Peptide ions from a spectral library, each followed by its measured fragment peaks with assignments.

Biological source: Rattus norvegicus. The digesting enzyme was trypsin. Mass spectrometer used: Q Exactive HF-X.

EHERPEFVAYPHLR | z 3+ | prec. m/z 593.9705
201.120 5
213.140 9
221.100 9
226.080 6
227.070 9
235.120 14 internal PH
242.150 6
244.090 48
249.100 14 b2-H2O
258.150 5
261.660 26 y4 2+
267.110 11 b2
272.120 6
276.160 5
288.200 9 y2
339.170 9
343.190 6 y5 2+
356.070 6
357.180 13
366.670 7
375.220 7
380.670 16 b6-H2O 2+
389.680 7 b6 2+
408.240 6 y3-NH3
425.260 17 y3
440.210 10
449.210 7
454.210 27 b7-H2O 2+
463.210 16 b7 2+
483.740 6
489.740 5
490.250 9
498.750 5
503.740 6 b8-H2O 2+
505.290 13 y4-NH3
512.750 9 b8 2+
522.320 100 y4
534.240 8 b4-H2O
548.270 10 b9 2+
550.950 7
571.300 6
618.310 6
684.380 8
685.380 34 y5
692.880 8 y11 2+
719.360 25
756.420 48 y6
757.410 41 y12 2+
757.900 18
760.340 17 b6-H2O
778.350 10 b6
799.470 7
832.440 25
855.490 9 y7
897.420 5 a7
907.410 19 b7-H2O
925.410 19 b7
945.520 25
1006.490 6 b8-H2O
1024.490 6 b8
1067.530 6 a9
1077.500 11 b9-H2O
1095.530 13 b9
1113.420 9
Assignment confidence: 99%

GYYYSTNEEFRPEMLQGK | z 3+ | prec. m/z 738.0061
201.090 17
201.120 21
204.130 78
214.100 30
216.100 11
221.090 59 b2
244.160 8
244.630 7
245.100 8
288.140 23
288.200 6
299.140 82 internal YY-CO
300.150 23
312.120 10
314.180 20 y3-H2O
315.170 29 y3-NH3
327.130 15 internal YY
332.190 23 y3
339.130 26
384.150 37 b3
385.160 9
387.210 9
401.880 8
414.160 11
445.270 15 y4
576.320 12 y5
609.260 9
618.310 11
706.340 8
763.380 11
789.880 30 y13 2+
802.410 23 y7
803.400 13
824.390 10 y14-H2O 2+
824.890 11 y14-NH3 2+
825.380 15
833.400 100 y14 2+
864.390 15
892.430 15
906.410 13 y15-NH3 2+
914.930 66 y15 2+
918.480 18
958.510 11 y8
989.540 11
996.450 22 y16 2+
1006.460 15
1078.500 33
1089.590 11
1105.570 21 y9
1213.430 9
1234.620 10 y10
1253.530 9
1334.580 14
1384.600 11
1462.650 13
1625.710 15
1666.780 10
Assignment confidence: 99%